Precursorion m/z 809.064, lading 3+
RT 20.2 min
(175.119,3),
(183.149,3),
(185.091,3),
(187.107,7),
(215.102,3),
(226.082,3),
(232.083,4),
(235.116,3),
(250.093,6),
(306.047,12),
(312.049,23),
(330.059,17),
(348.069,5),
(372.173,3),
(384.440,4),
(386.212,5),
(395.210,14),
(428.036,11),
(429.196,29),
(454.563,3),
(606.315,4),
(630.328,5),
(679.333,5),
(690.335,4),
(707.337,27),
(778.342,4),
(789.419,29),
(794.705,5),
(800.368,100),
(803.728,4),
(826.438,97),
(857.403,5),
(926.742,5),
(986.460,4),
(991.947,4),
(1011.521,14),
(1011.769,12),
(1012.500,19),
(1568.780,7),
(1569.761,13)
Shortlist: {"RRDEGQDLGLASDADPELTPGGR": "90%"}
Bond coverage: 6 of 22 | Protein match: HATPase superfamily protein (CCNA_01083, A0A0H3C7A1) | Observed mass: 2424.170 Da | Order taken from the database: R1-D7, L8-A11, S12-D13, A14-D15, P16-T19, P20-G22
Labelled peaks: [(175.12, "y1"), (386.21, "y4"), (429.20, "b7 2+"), (606.32, "b11 2+"), (707.34, "b13 2+"), (800.37, "b15 2+"), (826.44, "y8"), (1012.50, "y10"), (1568.78, "y16")]

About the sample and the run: The biological material was derived from Caulobacter vibrioides NA1000. Experimental condition: strain: NA1000; material: cells; genotype: wild type; time: exponential phase; medium: PYE; extract: SCX fraction, IMAC phosphopeptide enrichment. Digestion enzyme: trypsin. The spectra come from Q Exactive, and fragmentation was by HCD.